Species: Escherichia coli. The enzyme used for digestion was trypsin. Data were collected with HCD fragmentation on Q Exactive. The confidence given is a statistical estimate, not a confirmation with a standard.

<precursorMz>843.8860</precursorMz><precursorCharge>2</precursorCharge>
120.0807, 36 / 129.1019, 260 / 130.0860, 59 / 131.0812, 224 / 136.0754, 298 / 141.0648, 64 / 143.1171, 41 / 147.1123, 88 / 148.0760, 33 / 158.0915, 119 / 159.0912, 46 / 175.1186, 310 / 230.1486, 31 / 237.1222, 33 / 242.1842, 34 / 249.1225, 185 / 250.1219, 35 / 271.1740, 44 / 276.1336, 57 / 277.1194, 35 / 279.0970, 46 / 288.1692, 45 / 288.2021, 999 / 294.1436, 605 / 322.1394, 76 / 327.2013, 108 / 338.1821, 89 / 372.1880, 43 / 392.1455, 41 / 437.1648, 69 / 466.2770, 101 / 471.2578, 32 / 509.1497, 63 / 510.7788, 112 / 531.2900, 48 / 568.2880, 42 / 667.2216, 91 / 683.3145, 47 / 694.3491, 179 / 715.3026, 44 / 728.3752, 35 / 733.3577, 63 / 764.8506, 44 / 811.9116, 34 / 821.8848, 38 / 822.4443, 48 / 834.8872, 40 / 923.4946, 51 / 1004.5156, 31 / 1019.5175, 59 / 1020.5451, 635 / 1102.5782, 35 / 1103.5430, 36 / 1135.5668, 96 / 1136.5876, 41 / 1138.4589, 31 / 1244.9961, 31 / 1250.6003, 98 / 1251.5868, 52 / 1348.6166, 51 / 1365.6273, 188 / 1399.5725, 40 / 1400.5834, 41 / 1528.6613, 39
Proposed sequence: (cam)-TYDDDPTKYQDLR, moderate
Neutral mass: 1685.757 Da
Peak identities: y1 +R 175.1186; y2 +L 288.2021; y4 +QD 531.2900; y5 +Y 694.3491; y6 +K 822.4443; y7 +T 923.4946; y8 +P 1020.5451; y8++ 510.7788; y9 +D 1135.5668; y9++ 568.2880; y10 +D 1250.6003; y11 +D 1365.6273; y11++ 683.3145; y12++ +Y 764.8506; b2 +(cam)-TY 322.1394; b3 +D 437.1648; b5 +DD 667.2216; b11 1399.5725; y1-NH3 158.0915; y2-NH3 271.1740; y11-NH3 1348.6166; b9-H2O 1138.4589; a1 131.0812; a2 294.1436; p-H2O++ 834.8872; internal-TK 230.1486; internal-YD 279.0970; internal-PTK 327.2013; internal-YDDD 509.1497; Imm-Y 136.0754; b11 M+1 1400.5834